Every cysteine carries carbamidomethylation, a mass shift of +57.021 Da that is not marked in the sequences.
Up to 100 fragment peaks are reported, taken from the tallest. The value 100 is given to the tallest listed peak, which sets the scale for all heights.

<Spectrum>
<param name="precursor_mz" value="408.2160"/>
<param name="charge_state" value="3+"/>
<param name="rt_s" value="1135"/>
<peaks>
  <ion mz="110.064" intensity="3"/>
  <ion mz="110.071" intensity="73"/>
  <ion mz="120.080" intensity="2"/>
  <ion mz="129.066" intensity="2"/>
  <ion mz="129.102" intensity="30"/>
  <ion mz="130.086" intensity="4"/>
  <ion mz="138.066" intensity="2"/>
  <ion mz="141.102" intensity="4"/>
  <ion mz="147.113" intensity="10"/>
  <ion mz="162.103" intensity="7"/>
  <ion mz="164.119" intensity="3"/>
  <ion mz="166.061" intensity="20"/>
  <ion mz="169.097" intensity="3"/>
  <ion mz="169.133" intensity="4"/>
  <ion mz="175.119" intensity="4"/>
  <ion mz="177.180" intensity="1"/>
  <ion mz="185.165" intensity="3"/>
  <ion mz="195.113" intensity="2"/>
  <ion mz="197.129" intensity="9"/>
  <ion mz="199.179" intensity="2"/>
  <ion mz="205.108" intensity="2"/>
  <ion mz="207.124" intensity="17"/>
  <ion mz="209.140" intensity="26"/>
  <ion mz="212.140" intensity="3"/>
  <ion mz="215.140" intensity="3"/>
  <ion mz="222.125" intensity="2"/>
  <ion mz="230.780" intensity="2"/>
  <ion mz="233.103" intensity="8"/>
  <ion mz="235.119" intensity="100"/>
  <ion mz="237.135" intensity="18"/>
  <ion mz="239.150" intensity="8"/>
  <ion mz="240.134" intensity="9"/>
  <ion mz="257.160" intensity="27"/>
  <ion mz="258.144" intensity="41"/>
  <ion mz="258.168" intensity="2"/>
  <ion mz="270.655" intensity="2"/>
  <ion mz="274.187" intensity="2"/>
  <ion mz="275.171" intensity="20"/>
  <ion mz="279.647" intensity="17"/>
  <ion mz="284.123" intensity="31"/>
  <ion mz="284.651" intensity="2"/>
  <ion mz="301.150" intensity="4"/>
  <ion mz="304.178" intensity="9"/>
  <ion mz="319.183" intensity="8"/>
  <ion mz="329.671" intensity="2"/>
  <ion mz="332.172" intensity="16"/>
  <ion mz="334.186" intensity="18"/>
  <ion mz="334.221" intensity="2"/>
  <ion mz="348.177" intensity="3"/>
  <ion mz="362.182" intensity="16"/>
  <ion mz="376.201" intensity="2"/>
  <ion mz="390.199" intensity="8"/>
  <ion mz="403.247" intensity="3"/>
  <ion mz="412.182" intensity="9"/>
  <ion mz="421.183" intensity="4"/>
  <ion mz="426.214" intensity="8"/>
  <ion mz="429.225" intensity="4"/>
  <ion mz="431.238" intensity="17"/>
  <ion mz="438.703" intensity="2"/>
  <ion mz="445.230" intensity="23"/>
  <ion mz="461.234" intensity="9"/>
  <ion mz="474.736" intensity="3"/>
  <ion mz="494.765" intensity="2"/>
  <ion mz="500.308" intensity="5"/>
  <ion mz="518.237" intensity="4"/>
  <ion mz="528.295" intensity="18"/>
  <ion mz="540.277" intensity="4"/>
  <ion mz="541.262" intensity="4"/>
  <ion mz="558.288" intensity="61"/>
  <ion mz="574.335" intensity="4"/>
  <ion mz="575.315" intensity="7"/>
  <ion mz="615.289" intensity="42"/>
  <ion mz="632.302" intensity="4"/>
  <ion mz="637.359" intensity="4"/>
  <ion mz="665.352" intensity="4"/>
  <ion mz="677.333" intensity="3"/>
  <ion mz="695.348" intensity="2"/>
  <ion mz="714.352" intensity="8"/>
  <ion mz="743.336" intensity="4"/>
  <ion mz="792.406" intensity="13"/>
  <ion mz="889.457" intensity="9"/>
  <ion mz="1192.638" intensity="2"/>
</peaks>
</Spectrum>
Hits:
1) PHVPPHPADQK | near certain, 99%
Modified residues: none
Calculated mass: 1221.6255 Da
Share of listed intensity explained: 80%
Organism: Homo sapiens
Neutral mass: 1221.626 Da
Fragment annotation:
235.12,b2
110.07,immonium H
558.29,y5
615.29,int PPHPAD
258.14,y2-NH3
284.12,int PAD
129.10,y1-H2O
257.16,y2-H2O
209.14,int HV-CO
445.23,y8²⁺
275.17,y2
334.19,b3
528.30,b5
237.14,int HV
279.65,y5²⁺
431.24,b4
207.12,a2
332.17,int PPH
792.41,y7
147.11,y1
461.23,y4
412.18,int PADQ
889.46,y8
197.13,int VP
390.20,y3
169.13,int VP-CO
540.28,y5-H2O
518.24,int PHPAD
665.35,b6
141.10,int PA-CO
130.09,y1-NH3
541.26,y5-NH3
429.23,int PPHP
421.18,int HPAD
637.36,a6
348.18,y6²⁺
474.74,b9²⁺
169.10,int PA
677.33,y6-H2O
403.25,a4
195.11,int PP
695.35,y6
494.77,y9²⁺

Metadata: Origin (species): Homo sapiens. Precursor fragmentation: HCD.